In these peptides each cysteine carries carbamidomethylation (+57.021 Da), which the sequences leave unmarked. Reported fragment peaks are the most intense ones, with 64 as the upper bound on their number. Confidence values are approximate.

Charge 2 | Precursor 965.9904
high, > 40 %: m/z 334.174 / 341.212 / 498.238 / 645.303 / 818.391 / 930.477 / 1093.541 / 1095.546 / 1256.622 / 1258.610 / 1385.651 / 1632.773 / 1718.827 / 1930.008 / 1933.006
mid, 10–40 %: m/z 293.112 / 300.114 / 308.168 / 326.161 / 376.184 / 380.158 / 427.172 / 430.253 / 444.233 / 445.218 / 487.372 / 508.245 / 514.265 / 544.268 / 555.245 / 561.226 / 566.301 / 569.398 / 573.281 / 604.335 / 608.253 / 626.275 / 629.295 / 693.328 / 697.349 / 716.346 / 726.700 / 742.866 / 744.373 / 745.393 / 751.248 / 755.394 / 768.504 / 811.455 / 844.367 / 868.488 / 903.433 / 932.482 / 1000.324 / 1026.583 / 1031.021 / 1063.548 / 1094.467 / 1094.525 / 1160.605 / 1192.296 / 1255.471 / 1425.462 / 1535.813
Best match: VISFVEYYLTAFHEGR - high, 99%
PTMs: none | Monoisotopic mass: 1929.9625 Da | Precursor error: +1.9 ppm | Bond coverage: 9 of 15 | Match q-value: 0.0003 | From protein: Oxysterol-binding protein-related protein 10 (Osbpl10, S4R1M9) | Position in protein: 457-472 | Species: Mus musculus | Observed mass: 1929.966 Da | Residues the ladder does not order: V1-I2, S3-F4, L9-T10, H13-R16
What each peak is: y4 (498.238) | y5 (645.303) | y6 (716.346) | y8 (930.477) | y9 (1093.541) | y10 (1256.622) | y11 (1385.651) | y11++ (693.328) | y12++ (742.866) | y14 (1718.827) | SFV internal (334.174) | FVE internal (376.184) | VEYY internal (555.245)

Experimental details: Organism: Mus musculus. Experimental condition: material: sperm from caudal epididymis; time: 8 weeks old; multiplexed genotypes: Tmem232 knockout and wild type. Proteins were proteolysed with trypsin. The instrument in this experiment was timsTOF Pro. Charge deconvolution was applied to those fragments whose charge was readable.